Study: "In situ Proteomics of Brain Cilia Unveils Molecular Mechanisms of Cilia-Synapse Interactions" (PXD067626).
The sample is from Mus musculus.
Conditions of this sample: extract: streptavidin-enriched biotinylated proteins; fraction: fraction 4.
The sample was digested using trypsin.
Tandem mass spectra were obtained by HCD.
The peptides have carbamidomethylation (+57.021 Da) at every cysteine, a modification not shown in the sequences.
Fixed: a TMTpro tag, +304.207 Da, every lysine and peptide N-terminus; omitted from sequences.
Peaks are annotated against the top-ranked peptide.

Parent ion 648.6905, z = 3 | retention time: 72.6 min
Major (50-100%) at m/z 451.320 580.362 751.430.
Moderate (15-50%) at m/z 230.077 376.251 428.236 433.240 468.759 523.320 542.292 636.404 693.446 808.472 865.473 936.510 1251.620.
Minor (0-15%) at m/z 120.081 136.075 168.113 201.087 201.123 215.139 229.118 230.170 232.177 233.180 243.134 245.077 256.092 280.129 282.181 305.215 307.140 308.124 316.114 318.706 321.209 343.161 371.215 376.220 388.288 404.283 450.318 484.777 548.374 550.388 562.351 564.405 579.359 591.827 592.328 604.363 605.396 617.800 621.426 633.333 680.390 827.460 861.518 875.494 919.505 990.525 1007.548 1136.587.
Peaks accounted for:
- y1, 451.320
- y2, 580.362
- y3, 693.446
- y4, 808.472
- b1, 376.251
- b2, 523.320
- b3, 636.404
- b4, 751.430
- b5, 865.473
- b6, 936.510
- b7, 1007.548
- b8, 1136.587
- b9, 1251.620
- y2-H2O, 562.351
- y5-H2O, 919.505
- b7-NH3, 990.525
- internal AE, 201.087
- internal LD-CO, 201.123
- internal LE-CO, 215.139
- internal LD, 229.118
- internal DN, 230.077
- internal LE, 243.134
- internal ED, 245.077
- internal AED, 316.114
- internal LDN, 343.161
- F immonium, 120.081
- cleaved tag, 305.215
Best match: AFLDNAAEDLEK
ID confidence: confident, 99%
Alternative assignments: none in contention
Modifications: only the fixed ones; Precursor error: -0.0 ppm; Share of listed intensity explained: 66%; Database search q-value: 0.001; Source protein: Ryanodine receptor 2 (Ryr2, E9Q401); Location: 3058-3069; Taxon: Mus musculus